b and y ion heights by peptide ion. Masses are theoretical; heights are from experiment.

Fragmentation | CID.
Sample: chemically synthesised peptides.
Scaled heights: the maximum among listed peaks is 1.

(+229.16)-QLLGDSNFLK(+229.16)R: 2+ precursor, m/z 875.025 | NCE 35
-----
358.229 (0.23) (b1)
471.313 (0.23) (b2)
497.306 (0.16) (y6++)
532.377 (0.03) (y2)
583.330 (0.03) (y8++)
584.397 (0.18) (b3)
639.872 (0.02) (y9++)
641.418 (0.06) (b4)
645.461 (0.03) (y3)
696.414 (0.05) (y10++)
756.445 (0.94) (b5)
787.969 (0.21) (b10++)
792.529 (0.07) (y4)
843.477 (0.24) (b6)
906.572 (0.08) (y5)
957.520 (0.04) (b7)
993.604 (1.00) (y6)
1104.589 (0.05) (b8)
1108.631 (0.05) (y7)
1165.653 (0.26) (y8)
1217.673 (0.06) (b9)
1278.737 (0.18) (y9)
1391.821 (0.16) (y10)
1574.931 (0.13) (b10)
-----

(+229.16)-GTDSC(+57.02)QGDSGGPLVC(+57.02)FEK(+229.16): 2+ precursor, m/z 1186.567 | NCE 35
-----
376.276 (0.07) (y1)
388.239 (0.02) (b2)
503.266 (0.26) (b3)
505.318 (0.04) (y2)
590.298 (0.02) (b4)
652.387 (0.09) (y3)
750.329 (0.04) (b5)
811.906 (0.03) (y13++)
812.417 (0.40) (y4)
878.388 (0.09) (b6)
911.486 (0.13) (y5)
935.409 (0.05) (b7)
1024.570 (0.01) (y6)
1050.436 (0.93) (b8)
1121.623 (0.20) (y7)
1137.468 (0.11) (b9)
1178.644 (0.06) (y8)
1194.490 (0.01) (b10)
1235.666 (0.10) (y9)
1251.511 (0.11) (b11)
1322.698 (1.00) (y10)
1437.724 (0.05) (y11)
1461.648 (0.15) (b13)
1494.746 (0.10) (y12)
1560.716 (0.32) (b14)
1622.805 (0.02) (y13)
1720.747 (0.04) (b15)
1782.835 (0.03) (y14)
1867.815 (0.03) (b16)
1869.867 (0.29) (y15)
1984.894 (0.02) (y16)
1996.858 (0.08) (b17)
-----

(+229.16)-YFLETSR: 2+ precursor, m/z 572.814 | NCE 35
-----
175.119 (0.13) (y1)
262.151 (0.03) (y2)
363.199 (0.52) (y3)
393.234 (0.23) (b1)
492.241 (0.07) (y4)
540.302 (0.35) (b2)
605.325 (0.13) (y5)
653.386 (0.33) (b3)
752.394 (0.38) (y6)
782.429 (1.00) (b4)
883.476 (0.27) (b5)
970.508 (0.22) (b6)
-----

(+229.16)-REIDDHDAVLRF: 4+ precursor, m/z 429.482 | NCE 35
-----
166.086 (0.02) (y1)
258.161 (0.02) (b2++)
267.674 (0.01) (y4++)
286.492 (0.01) (y7+++)
322.187 (0.04) (y2)
332.508 (0.16) (b6+++)
360.706 (0.01) (y6++)
370.851 (1.00) (b7+++)
372.216 (0.35) (b4++)
386.271 (0.05) (b1)
394.530 (0.50) (b8+++)
400.872 (0.04) (y10+++)
435.271 (0.21) (y3)
486.749 (0.10) (y8++)
498.259 (0.18) (b6++)
517.281 (0.02) (b11+++)
534.340 (0.27) (y4)
555.773 (0.09) (b7++)
591.291 (0.12) (b8++)
605.377 (0.18) (y5)
640.825 (0.02) (b9++)
720.404 (0.06) (y6)
-----

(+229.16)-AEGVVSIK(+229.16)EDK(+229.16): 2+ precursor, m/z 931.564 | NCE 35
-----
301.207 (0.04) (b1)
376.276 (0.49) (y1)
430.250 (0.08) (b2)
487.271 (0.14) (b3)
491.303 (0.15) (y2)
545.847 (0.02) (y5++)
586.340 (0.23) (b4)
589.363 (0.11) (y6++)
620.345 (0.12) (y3)
621.895 (0.04) (b8++)
638.897 (0.08) (y7++)
685.408 (0.29) (b5)
686.416 (0.16) (b9++)
716.942 (0.26) (y9++)
743.930 (0.95) (b10++)
772.440 (0.10) (b6)
781.464 (0.16) (y10++)
885.524 (0.13) (b7)
977.603 (0.26) (y4)
1090.687 (0.04) (y5)
1177.719 (0.36) (y6)
1242.782 (0.08) (b8)
1276.788 (0.32) (y7)
1371.825 (0.13) (b9)
1375.856 (0.03) (y8)
1432.878 (0.15) (y9)
1486.852 (1.00) (b10)
1561.920 (0.06) (y10)
-----

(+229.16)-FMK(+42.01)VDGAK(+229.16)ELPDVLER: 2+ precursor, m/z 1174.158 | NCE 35
-----
377.239 (0.09) (b1)
417.246 (0.02) (y3)
485.764 (0.01) (y8++)
508.279 (0.09) (b2)
516.314 (0.47) (y4)
631.341 (0.02) (y5)
664.393 (0.01) (y9++)
678.385 (0.24) (b3)
689.402 (0.03) (b8++)
728.394 (0.84) (y6)
753.923 (0.06) (b9++)
777.453 (0.13) (b4)
785.936 (0.02) (y12++)
810.465 (0.09) (b10++)
835.470 (0.02) (y13++)
841.478 (0.23) (y7)
858.992 (0.02) (b11++)
892.480 (1.00) (b5)
916.505 (0.17) (b12++)
920.523 (0.04) (y14++)
949.501 (0.05) (b6)
970.520 (0.10) (y8)
1020.539 (0.06) (b7)
1022.581 (0.08) (b14++)
1087.103 (0.07) (b15++)
1327.778 (0.08) (y9)
1377.797 (0.06) (b8)
1398.815 (0.04) (y10)
1455.837 (0.69) (y11)
1506.839 (0.15) (b9)
1570.864 (0.09) (y12)
1619.923 (0.09) (b10)
1669.932 (0.04) (y13)
1716.976 (0.01) (b11)
1832.003 (0.12) (b12)
1840.038 (0.03) (y14)
-----

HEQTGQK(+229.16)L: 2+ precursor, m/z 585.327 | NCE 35
-----
248.611 (0.26) (b4++)
267.109 (0.52) (b2)
341.151 (0.02) (b6++)
388.247 (0.04) (y5++)
395.167 (0.09) (b3)
452.277 (0.02) (y6++)
489.360 (0.52) (y2)
496.215 (0.15) (b4)
516.798 (0.15) (y7++)
519.780 (0.65) (b7++)
553.237 (0.54) (b5)
617.418 (0.07) (y3)
674.440 (0.41) (y4)
681.295 (0.09) (b6)
775.488 (0.72) (y5)
903.546 (1.00) (y6)
1032.589 (0.22) (y7)
-----

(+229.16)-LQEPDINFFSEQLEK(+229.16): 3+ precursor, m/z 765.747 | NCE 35
-----
343.254 (0.03) (b1)
373.734 (0.02) (y4++)
376.276 (0.42) (y1)
438.255 (0.02) (y5++)
471.313 (0.05) (b2)
481.771 (0.05) (y6++)
505.318 (1.00) (y2)
555.306 (0.05) (y7++)
600.355 (0.15) (b3)
618.402 (0.32) (y3)
628.840 (0.03) (y8++)
685.861 (0.06) (y9++)
697.408 (0.02) (b4)
742.403 (0.05) (y10++)
746.461 (0.15) (y4)
812.435 (0.03) (b5)
875.504 (0.05) (y5)
925.519 (0.11) (b6)
962.536 (0.09) (y6)
1039.562 (0.09) (b7)
1109.604 (0.05) (y7)
1186.631 (0.12) (b8)
1333.699 (0.09) (b9)
1420.731 (0.02) (b10)
1549.774 (0.03) (b11)
-----

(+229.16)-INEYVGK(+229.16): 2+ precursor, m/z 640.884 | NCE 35
-----
343.254 (0.41) (b1)
376.276 (0.33) (y1)
412.739 (0.01) (y5++)
433.297 (0.79) (y2)
457.297 (0.23) (b2)
469.761 (0.02) (y6++)
532.366 (0.43) (y3)
586.340 (0.75) (b3)
695.429 (0.72) (y4)
749.403 (0.50) (b4)
824.472 (0.23) (y5)
848.472 (0.41) (b5)
905.493 (0.15) (b6)
938.514 (1.00) (y6)
-----

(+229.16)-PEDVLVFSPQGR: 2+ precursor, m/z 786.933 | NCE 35
-----
360.199 (0.02) (y3)
456.266 (0.17) (b2)
457.252 (0.11) (y4)
501.790 (0.10) (y9++)
544.284 (0.15) (y5)
559.304 (0.02) (y10++)
571.292 (1.00) (b3)
623.825 (0.03) (y11++)
670.361 (0.31) (b4)
691.352 (0.23) (y6)
790.421 (0.01) (y7)
882.513 (0.33) (b6)
903.505 (0.19) (y8)
1002.573 (0.90) (y9)
1029.582 (0.19) (b7)
1116.614 (0.17) (b8)
1117.600 (0.25) (y10)
1213.667 (0.03) (b9)
1246.643 (0.04) (y11)
1341.725 (0.02) (b10)
1398.747 (0.10) (b11)
-----

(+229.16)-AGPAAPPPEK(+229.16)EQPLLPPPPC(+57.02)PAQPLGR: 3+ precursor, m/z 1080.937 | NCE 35
-----
358.229 (0.02) (b2)
442.277 (0.02) (y4)
455.282 (0.01) (b3)
498.258 (0.03) (y9++)
526.319 (0.07) (b4)
546.785 (0.07) (y10++)
570.336 (0.02) (y5)
595.311 (0.02) (y11++)
597.356 (0.22) (b5)
643.837 (0.11) (y12++)
687.911 (0.02) (b10++)
694.409 (0.01) (b6)
738.426 (0.05) (y7)
752.432 (0.11) (b11++)
816.461 (0.29) (b12++)
864.988 (0.03) (b13++)
898.456 (0.02) (y8)
921.530 (0.25) (b14++)
978.072 (0.79) (b15++)
995.509 (0.04) (y9)
1017.557 (0.05) (b9)
1026.598 (0.13) (b16++)
1092.562 (0.07) (y10)
1112.627 (0.06) (y18++)
1189.615 (0.14) (y11)
1225.675 (0.03) (y20++)
1252.193 (0.01) (b20++)
1274.201 (0.05) (y21++)
1286.667 (1.00) (y12)
1322.728 (0.24) (y22++)
1358.246 (0.03) (y23++)
1374.815 (0.01) (b10)
1399.751 (0.09) (y13)
1442.291 (0.06) (y25++)
1470.802 (0.03) (y26++)
1503.857 (0.02) (b11)
1505.335 (0.01) (b25++)
1512.836 (0.02) (y14)
1533.846 (0.02) (b26++)
1609.888 (0.12) (y15)
1631.916 (0.02) (b12)
1737.947 (0.02) (y16)
1866.990 (0.01) (y17)
1955.137 (0.10) (b15)
-----

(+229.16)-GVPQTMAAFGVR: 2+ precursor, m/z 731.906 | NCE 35
-----
287.192 (0.24) (b1)
331.209 (0.01) (y3)
376.200 (0.03) (y7++)
386.260 (0.36) (b2)
478.277 (0.02) (y4)
539.279 (0.02) (y10++)
549.314 (0.03) (y5)
611.371 (0.03) (b4)
620.352 (0.06) (y6)
712.419 (0.09) (b5)
751.392 (0.04) (y7)
843.460 (0.05) (b6)
852.440 (0.06) (y8)
914.497 (0.06) (b7)
980.498 (0.02) (y9)
985.534 (0.12) (b8)
1077.551 (1.00) (y10)
1132.602 (0.05) (b9)
1176.619 (0.04) (y11)
1189.624 (0.04) (b10)
1288.692 (0.06) (b11)
-----